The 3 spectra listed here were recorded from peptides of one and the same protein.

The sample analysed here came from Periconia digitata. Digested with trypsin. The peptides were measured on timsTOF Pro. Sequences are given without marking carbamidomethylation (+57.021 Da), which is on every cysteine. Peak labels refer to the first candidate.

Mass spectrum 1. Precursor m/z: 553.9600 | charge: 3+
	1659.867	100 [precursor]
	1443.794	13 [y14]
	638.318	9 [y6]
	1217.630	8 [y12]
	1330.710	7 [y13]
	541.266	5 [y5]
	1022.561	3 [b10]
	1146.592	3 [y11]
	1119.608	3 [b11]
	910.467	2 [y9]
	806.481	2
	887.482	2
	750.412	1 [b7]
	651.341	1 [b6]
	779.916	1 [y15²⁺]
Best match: TDLIAHVSGKPPGPDR (firm)

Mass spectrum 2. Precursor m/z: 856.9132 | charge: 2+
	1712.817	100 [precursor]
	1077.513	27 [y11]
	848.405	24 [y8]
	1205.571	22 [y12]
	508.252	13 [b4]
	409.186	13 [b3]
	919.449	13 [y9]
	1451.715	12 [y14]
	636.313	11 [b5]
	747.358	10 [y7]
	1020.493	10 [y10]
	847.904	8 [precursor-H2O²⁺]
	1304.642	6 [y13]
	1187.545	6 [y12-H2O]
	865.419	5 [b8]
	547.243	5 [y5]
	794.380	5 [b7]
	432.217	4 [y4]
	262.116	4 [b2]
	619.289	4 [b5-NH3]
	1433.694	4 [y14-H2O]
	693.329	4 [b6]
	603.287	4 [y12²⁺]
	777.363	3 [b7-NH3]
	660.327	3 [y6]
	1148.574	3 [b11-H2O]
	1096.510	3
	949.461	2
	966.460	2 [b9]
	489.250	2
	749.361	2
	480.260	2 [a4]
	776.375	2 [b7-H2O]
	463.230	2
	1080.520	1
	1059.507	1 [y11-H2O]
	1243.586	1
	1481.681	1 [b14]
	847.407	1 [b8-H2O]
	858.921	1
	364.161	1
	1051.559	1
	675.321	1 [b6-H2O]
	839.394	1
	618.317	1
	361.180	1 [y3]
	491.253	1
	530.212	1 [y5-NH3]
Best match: FNFVQGTATSIDAEGR (firm)

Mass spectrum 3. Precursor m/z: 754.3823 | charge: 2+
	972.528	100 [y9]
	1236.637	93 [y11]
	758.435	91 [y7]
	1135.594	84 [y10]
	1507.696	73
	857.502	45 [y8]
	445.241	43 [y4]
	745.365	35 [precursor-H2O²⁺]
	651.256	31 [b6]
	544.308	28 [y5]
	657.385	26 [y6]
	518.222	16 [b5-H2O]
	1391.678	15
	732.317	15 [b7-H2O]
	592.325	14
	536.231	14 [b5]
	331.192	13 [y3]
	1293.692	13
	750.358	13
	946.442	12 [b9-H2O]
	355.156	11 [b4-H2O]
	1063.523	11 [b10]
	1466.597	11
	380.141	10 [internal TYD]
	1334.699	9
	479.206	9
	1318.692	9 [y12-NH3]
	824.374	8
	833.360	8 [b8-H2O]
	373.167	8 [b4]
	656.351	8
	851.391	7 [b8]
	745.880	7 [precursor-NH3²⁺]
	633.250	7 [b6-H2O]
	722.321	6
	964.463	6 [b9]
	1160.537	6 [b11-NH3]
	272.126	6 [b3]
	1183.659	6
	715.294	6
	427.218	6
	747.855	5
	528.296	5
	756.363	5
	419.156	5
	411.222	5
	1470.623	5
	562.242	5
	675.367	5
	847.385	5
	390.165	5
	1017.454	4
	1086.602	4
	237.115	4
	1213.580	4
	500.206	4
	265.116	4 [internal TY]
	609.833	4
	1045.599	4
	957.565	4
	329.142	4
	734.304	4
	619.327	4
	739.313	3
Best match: DGVTYDVTLVNPSK (firm)

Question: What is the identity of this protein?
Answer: FAD/NAD(P)-binding domain-containing protein (PDIGIT_LOCUS12401, A0A9W4UP32).

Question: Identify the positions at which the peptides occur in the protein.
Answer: DGVTYDVTLVNPSK (34-47), FNFVQGTATSIDAEGR (85-100), TDLIAHVSGKPPGPDR (331-346).

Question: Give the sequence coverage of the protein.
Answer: A total of 46 of 423 residues (11%).